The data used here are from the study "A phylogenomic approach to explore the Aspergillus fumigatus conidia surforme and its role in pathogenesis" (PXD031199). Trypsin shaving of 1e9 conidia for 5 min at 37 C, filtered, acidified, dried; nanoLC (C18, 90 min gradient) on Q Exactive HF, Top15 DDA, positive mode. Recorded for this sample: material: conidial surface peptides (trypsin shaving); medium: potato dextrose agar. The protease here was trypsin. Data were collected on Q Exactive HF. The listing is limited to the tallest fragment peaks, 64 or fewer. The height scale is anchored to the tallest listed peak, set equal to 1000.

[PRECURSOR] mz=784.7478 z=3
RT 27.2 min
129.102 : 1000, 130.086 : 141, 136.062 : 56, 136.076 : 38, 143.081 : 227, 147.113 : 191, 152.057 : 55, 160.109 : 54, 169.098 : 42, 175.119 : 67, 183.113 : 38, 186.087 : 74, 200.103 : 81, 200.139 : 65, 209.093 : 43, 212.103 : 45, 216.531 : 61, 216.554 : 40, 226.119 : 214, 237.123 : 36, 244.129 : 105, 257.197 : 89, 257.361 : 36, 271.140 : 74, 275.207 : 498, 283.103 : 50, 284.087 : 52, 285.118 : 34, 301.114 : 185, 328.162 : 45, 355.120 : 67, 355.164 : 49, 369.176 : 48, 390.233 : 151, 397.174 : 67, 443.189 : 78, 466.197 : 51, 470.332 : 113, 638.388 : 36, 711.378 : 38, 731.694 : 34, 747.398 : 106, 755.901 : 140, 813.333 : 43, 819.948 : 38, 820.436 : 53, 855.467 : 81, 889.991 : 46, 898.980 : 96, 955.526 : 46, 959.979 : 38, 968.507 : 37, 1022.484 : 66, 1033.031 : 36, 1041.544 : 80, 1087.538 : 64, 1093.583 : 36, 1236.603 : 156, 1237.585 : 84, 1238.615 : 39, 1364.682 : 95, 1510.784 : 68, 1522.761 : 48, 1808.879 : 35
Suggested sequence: AAQGDLSAKPVRAPNEGSNVDKK
Match confidence: firm
Mods: none; Chemical formula: C98H166N32O35; Monoisotopic mass: 2351.2193 Da; Share of listed intensity explained: 57%; Bond coverage: 13 of 22; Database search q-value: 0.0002; Order not shown by the fragments: P10-A13, P14-E16, G17-V20
Ion assignments:
129.102 → y1-H2O
130.086 → y1-NH3
143.081 → b2
147.113 → y1
257.197 → y2-H2O
271.140 → b3
275.207 → y2
301.114 → internal QGD
328.162 → b4
390.233 → y3
443.189 → b5
747.398 → y7
755.901 → y14++
819.948 → y15++
855.467 → y16++
898.980 → y17++
955.526 → y18++
1033.031 → y20-NH3++
1041.544 → y20++
1087.538 → y10
1510.784 → y14